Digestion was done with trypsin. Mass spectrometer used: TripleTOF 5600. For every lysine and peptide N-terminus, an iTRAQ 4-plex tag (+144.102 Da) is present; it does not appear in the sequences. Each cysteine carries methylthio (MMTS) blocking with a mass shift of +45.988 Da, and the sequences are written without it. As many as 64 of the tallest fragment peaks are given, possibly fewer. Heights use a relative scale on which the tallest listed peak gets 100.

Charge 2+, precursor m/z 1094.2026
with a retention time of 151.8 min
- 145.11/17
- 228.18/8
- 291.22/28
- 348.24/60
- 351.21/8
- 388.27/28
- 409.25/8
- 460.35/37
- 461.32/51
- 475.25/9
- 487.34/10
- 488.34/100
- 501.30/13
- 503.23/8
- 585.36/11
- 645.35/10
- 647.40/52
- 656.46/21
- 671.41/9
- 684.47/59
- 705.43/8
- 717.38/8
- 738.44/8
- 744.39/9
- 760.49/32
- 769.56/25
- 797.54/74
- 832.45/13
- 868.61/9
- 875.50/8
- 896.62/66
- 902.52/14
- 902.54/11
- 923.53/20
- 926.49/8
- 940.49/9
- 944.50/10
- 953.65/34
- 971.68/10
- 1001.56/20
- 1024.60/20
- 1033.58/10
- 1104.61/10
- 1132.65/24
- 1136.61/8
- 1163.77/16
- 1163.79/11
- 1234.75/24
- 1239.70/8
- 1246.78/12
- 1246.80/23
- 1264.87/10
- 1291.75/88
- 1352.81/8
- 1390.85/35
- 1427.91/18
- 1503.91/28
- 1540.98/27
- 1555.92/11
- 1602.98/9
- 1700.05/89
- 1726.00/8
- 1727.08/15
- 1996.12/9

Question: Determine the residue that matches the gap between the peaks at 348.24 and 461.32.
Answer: Delta = 113.08; match: leucine or isoleucine (L/I) (residue mass 113.08).

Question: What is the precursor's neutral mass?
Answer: 2186.391 Da, obtained as 2 × (m/z − 1.00728).

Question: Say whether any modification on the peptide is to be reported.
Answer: Negative.

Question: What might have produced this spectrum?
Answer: AKPVLVGPITYLWLGK, confident, 99%

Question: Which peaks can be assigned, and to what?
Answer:
145.11	intact tag
291.22	y1
348.24	y2
460.35	a2
461.32	y3
488.34	b2
647.40	y4
684.47	b4
705.43	b11-H2O++
760.49	y5
769.56	a5
797.54	b5
896.62	b6
923.53	y6
953.65	b7
1024.60	y7
1163.77	b9
1234.75	y9
1246.80	b10-H2O
1291.75	y10
1390.85	y11
1427.91	b11
1503.91	y12
1540.98	b12
1602.98	y13
1700.05	y14
1727.08	b13

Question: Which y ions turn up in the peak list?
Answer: y1, y2, y3, y4, y5, y6, y7, y9, y10, y11, y12, y13 and y14.

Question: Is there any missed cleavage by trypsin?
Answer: The peptide contains none.

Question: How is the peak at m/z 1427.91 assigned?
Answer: The peak at m/z 1427.91 belongs to b11, i.e. the first 11 residues (AKPVLVGPITY), charge 1+.

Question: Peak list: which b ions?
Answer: b2, b4, b5, b6, b7, b9, b11, b12 and b13.